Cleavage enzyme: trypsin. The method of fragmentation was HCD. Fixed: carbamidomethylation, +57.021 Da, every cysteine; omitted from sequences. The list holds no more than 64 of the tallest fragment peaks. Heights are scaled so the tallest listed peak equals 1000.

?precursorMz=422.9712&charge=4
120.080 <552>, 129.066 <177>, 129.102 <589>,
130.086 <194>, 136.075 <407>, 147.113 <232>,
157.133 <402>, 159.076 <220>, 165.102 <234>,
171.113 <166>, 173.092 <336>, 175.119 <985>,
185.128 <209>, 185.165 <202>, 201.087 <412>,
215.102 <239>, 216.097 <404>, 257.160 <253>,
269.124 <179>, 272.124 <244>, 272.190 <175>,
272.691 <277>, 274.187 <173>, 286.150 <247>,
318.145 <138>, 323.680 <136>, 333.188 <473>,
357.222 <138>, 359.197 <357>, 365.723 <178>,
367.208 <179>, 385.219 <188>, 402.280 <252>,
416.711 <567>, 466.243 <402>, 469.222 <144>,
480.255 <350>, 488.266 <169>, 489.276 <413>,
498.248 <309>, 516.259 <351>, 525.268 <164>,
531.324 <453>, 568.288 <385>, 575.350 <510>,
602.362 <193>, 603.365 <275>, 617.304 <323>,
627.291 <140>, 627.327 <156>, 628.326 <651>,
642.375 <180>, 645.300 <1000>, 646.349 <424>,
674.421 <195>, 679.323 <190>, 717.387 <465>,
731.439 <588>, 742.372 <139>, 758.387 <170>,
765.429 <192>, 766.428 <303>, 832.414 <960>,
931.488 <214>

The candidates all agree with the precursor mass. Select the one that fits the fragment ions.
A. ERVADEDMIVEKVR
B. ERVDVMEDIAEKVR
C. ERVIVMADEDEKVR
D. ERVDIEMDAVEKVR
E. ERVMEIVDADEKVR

Candidate E. Number of matched b and y ions: 7 for A, 8 for B, 8 for C, 7 for D and 17 for E.

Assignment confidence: 99%
What each peak is: y1 (175.12); internal-VD (215.10); y2-NH3 (257.16); b2-NH3 (269.12); y2 (274.19); b2 (286.15); y5(2+) (323.68); a3 (357.22); y6(2+) (359.20); b3-H2O (367.21); b3 (385.22); y3 (402.28); y7(2+) (416.71); y8(2+) (466.24); a4 (488.27); b4-H2O (498.25); b4 (516.26); y4 (531.32); a5 (617.30); b5-H2O (627.29); b5 (645.30); y5 (646.35); y6 (717.39); b6 (758.39); y7 (832.41); y8 (931.49)